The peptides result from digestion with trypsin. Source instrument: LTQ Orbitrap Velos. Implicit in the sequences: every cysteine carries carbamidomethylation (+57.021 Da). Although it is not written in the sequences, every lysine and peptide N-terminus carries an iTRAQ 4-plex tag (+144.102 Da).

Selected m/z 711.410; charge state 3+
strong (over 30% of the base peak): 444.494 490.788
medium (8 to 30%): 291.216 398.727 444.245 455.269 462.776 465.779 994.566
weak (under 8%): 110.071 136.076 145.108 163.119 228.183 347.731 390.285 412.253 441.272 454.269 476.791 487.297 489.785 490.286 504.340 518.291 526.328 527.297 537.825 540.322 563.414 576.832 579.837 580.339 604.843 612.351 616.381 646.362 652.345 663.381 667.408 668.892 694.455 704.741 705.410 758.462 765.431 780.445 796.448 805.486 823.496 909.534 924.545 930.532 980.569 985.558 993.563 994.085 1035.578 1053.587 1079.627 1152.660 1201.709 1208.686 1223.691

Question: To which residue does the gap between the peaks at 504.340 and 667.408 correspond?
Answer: Between the peaks lies a gap of 163.068, matching tyrosine (Y), for which the residue mass is 163.063.

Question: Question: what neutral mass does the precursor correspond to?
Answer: The neutral mass is 2131.208 Da, from (m/z − 1.00728) × 3.

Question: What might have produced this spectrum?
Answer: SKYEIAVETEMKK
Match confidence: firm

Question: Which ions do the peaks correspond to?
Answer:
* 490.788 = b6²⁺
* 398.727 = b4²⁺
* 455.269 = b5²⁺
* 291.216 = y1
* 462.776 = y5²⁺
* 705.410 = precursor-H2O³⁺
* 796.448 = b4
* 924.545 = y5
* 694.455 = y3
* 563.414 = y2
* 540.322 = b7²⁺
* 347.731 = y3²⁺
* 604.843 = b8²⁺
* 980.569 = b6
* 909.534 = b5
* 576.832 = y7²⁺
* 823.496 = y4
* 1053.587 = y6
* 145.108 = tag ion
* 527.297 = y6²⁺
* 612.351 = y8²⁺
* 1152.660 = y7
* 1223.691 = y8
* 518.291 = y6-H2O²⁺
* 646.362 = b9-H2O²⁺
* 667.408 = b3
* 1208.686 = b8
* 1035.578 = y6-H2O
* 412.253 = y4²⁺
* 668.892 = y9²⁺
* 805.486 = y4-H2O
* 136.076 = Imm-Y
* 504.340 = b2

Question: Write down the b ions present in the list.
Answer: b2, b3, b4, b5, b6, b7 and b8.

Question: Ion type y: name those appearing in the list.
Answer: y1, y2, y3, y4, y5, y6, y7, y8 and y9.

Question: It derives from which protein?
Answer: Replication factor C subunit 1 (RFC1, P35251), residues 487 to 499.

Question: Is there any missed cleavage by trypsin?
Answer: Count: 2. Location: after K2 and K12.